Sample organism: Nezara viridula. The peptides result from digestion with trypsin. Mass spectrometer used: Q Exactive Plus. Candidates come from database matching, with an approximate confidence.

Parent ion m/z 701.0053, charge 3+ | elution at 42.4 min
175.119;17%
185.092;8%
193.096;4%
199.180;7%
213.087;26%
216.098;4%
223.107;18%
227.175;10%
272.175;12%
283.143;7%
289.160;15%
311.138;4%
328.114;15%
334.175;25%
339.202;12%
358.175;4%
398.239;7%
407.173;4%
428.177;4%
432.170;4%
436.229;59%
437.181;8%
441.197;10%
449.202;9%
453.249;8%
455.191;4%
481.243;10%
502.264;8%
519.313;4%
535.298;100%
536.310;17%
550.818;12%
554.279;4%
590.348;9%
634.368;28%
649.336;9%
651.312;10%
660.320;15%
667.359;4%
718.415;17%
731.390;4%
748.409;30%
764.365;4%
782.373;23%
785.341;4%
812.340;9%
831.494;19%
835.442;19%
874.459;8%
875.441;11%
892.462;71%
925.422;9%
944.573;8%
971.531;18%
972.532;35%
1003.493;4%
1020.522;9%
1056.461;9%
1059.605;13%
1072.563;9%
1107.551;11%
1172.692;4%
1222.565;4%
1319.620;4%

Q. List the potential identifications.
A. {"IGYFSVDPDSQGSNVVFNR": "near certain"}

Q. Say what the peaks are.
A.
ion	m/z
y1+	175.119
internal-DP-CO	185.092
internal-DP	213.087
internal-SQ	216.098
internal-YF-CO	283.143
y2+	289.160
internal-YF	311.138
internal-DPD	328.114
b3+	334.175
internal-PDSQ	428.177
y3+	436.229
internal-FSVD	449.202
a4+	453.249
internal-GYFS	455.191
b4+	481.243
y4+	535.298
y10++	554.279
y5+	634.368
b6-H2O+	649.336
y12-H2O++	651.312
y12++	660.320
y6+	748.409
b7-H2O+	764.365
b7+	782.373
y7+	835.442
y8-H2O+	874.459
y8-NH3+	875.441
y8+	892.462
y9-NH3+	1003.493
y9+	1020.522
y10+	1107.551
y12+	1319.620
Likely co-fragmented peptide: ETLDLIQATIGTK, charge 2, m/z 701.89; its peaks: y5+ 519.313, y6+ 590.348, y8+ 831.494, y9+ 944.573, y10+ 1059.605, y11+ 1172.692